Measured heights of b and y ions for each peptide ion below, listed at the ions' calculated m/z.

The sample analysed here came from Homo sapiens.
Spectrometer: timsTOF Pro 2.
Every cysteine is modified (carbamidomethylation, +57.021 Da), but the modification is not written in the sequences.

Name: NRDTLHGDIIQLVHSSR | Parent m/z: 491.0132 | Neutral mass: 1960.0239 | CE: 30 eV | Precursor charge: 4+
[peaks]
243.625,100 y4²⁺
349.183,35 y3
455.212,43 b8²⁺
486.242,74 y4
487.226,22 b4
511.754,44 b9²⁺
585.310,58 y5
600.310,17 b5
681.368,12 y12²⁺
698.394,32 y6
738.402,21 b13²⁺
826.453,11 y7
939.537,31 y8
1022.501,20 b9
1135.585,27 b10
1263.644,16 b11
END

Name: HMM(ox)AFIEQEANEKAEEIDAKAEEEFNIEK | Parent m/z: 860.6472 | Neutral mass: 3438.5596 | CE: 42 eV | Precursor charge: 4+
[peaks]
269.107,34 b2
276.155,32 y2
317.627,54 b5²⁺
325.679,38 y5²⁺
389.239,51 y3
416.142,16 b3
438.691,73 b7²⁺
487.179,35 b4
502.720,36 b8²⁺
503.282,51 y4
554.761,48 y9²⁺
567.241,46 b9²⁺
602.760,39 b10²⁺
634.248,14 b5
650.351,27 y5
654.328,100 y11²⁺
711.841,49 y12²⁺
724.303,56 b12²⁺
747.332,26 b6
779.393,37 y6
832.904,40 y14²⁺
876.374,6 b7
888.390,55 b15²⁺
897.426,59 y15²⁺
908.436,18 y7
932.944,23 y16²⁺
952.911,5 b16²⁺
1004.433,24 b8
1009.453,43 b17²⁺
1037.479,32 y8
1061.513,36 y18²⁺
1066.967,30 b18²⁺
1102.485,51 b19²⁺
1108.516,33 y9
1118.534,36 y19²⁺
1133.475,11 b9
1154.053,54 y20²⁺
1218.574,39 y21²⁺
1307.648,34 y11
1403.667,20 y24²⁺
END

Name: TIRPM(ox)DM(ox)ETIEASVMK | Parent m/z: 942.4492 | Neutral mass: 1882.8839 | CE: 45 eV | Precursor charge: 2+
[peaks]
371.240,41 b3
464.254,100 y4
468.293,97 b4
535.291,46 y5
664.333,48 y6
730.355,45 b6
877.391,63 b7
878.465,77 y8
1006.433,47 b8
1107.481,35 b9
1154.543,35 y10
1220.565,24 b10
1349.608,28 b11
END

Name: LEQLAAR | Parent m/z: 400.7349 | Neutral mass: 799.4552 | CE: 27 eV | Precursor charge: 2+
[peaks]
246.156,100 y2
317.193,67 y3
371.193,84 b3
430.277,93 y4
558.336,79 y5
687.378,40 y6
END

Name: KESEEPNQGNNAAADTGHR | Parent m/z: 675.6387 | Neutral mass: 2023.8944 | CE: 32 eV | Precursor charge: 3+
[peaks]
542.250,65 y11²⁺
585.274,8 y5
603.262,54 b5
614.265,100 b11²⁺
649.784,70 b12²⁺
656.311,45 y6
727.348,43 y7
798.385,13 y8
814.358,73 b7
828.858,72 b16²⁺
912.428,36 y9
999.438,35 b9
1083.493,42 y11
1227.524,24 b11
END

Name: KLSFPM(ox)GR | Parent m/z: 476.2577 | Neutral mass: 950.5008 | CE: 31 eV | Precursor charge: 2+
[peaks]
242.186,57 b2
476.229,51 y4
476.287,70 b4
623.297,100 y5
710.329,56 y6
823.413,57 y7
END

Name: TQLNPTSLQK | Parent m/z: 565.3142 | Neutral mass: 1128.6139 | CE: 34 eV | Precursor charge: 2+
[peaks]
388.255,100 y3
457.241,59 b4
673.388,56 y6
787.431,55 y7
900.515,75 y8
END

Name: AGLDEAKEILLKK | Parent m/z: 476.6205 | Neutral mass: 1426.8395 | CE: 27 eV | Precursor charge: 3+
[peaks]
275.208,34 y2
357.177,22 b4
388.292,62 y3
501.376,48 y4
536.342,50 y9²⁺
557.257,28 b6
593.856,100 y10²⁺
614.460,41 y5
650.398,49 y11²⁺
678.909,72 y12²⁺
743.503,32 y6
814.394,27 b8
871.598,32 y7
927.478,24 b9
942.635,29 y8
END

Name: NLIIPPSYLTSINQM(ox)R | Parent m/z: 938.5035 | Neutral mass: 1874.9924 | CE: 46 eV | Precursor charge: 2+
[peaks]
228.134,49 b2
341.218,100 b3
454.302,54 b4
551.355,37 b5
564.256,47 y4
677.340,27 y5
865.420,17 y7
978.504,37 y8
1011.587,44 b9
1141.567,42 y9
1228.599,37 y10
1325.652,29 y11
1422.705,20 y12
1535.789,32 y13
1648.873,7 y14
END

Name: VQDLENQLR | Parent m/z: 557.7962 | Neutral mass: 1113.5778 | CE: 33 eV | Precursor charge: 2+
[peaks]
228.134,40 b2
343.161,61 b3
416.262,46 y3
530.305,40 y4
659.347,47 y5
772.431,62 y6
827.389,24 b7
887.458,100 y7
1015.517,27 y8
END

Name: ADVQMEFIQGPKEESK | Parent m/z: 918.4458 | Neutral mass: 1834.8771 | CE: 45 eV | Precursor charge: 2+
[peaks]
363.187,100 y3
492.230,64 y4
674.281,44 b6
774.399,86 y7
821.350,81 b7
902.458,38 y8
934.434,51 b8
1015.542,75 y9
1162.610,60 y10
1291.653,15 y11
END

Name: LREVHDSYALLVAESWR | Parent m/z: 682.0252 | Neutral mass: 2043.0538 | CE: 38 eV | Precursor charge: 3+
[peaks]
419.214,66 b7²⁺
500.746,57 b8²⁺
536.265,67 b9²⁺
592.807,100 b10²⁺
648.310,66 y5
649.349,48 b11²⁺
747.378,84 y6
860.462,8 y7
1044.584,18 y9
1071.522,48 b9
1184.606,51 b10
1294.679,32 y11
END